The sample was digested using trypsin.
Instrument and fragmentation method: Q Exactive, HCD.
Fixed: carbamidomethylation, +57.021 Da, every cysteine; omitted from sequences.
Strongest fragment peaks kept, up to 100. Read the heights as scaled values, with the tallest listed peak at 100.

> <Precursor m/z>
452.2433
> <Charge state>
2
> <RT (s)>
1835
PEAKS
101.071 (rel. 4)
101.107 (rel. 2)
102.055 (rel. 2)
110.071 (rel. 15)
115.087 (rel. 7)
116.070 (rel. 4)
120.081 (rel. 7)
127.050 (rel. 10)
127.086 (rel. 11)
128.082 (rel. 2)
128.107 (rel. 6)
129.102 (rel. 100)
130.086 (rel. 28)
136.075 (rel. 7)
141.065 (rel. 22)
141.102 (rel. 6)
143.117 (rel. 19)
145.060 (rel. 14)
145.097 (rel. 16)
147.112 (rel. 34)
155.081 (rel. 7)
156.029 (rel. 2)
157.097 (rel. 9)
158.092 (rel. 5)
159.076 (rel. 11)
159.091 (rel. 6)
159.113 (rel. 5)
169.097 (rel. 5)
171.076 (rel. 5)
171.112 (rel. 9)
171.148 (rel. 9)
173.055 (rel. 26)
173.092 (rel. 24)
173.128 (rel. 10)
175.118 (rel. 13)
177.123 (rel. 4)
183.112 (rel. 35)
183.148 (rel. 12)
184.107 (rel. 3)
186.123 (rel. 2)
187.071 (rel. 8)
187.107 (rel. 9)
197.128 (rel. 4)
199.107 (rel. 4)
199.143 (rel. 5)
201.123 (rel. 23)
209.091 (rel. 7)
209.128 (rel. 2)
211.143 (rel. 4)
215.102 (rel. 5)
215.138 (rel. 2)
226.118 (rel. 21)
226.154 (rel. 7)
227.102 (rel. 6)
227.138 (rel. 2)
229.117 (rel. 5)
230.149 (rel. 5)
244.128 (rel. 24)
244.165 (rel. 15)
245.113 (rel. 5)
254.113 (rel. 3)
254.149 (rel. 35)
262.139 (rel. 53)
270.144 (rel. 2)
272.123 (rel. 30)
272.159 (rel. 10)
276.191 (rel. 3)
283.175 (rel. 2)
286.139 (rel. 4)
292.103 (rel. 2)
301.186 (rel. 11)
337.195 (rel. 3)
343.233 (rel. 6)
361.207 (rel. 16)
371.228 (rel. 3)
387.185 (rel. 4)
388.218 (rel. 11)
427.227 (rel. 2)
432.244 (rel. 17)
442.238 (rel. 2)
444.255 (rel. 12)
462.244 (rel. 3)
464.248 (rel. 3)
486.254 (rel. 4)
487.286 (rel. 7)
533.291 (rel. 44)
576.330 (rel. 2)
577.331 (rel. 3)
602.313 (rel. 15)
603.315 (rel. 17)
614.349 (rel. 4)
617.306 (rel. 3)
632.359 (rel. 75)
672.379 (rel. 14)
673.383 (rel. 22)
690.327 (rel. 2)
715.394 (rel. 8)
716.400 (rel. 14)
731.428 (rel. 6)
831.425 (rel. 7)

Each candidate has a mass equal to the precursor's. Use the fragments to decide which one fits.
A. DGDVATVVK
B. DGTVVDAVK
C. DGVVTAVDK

Answer: C
Ion types: b and y; matched: 3 for A, 4 for B and 9 for C.

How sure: confident
Annotated peaks:
101.11,immonium K
129.10,y1-H2O
130.09,y1-NH3
145.06,a2
147.11,y1
173.06,b2
244.13,a3
245.11,y2-NH3
254.11,b3-H2O
254.15,int. VTA-H2O
262.14,y2
272.12,b3
272.16,int. VTA
286.14,int. AVD
361.21,y3
371.23,int. VVTA
387.19,int. TAVD
432.24,y4
533.29,y5
614.35,y6-H2O
632.36,y6
731.43,y7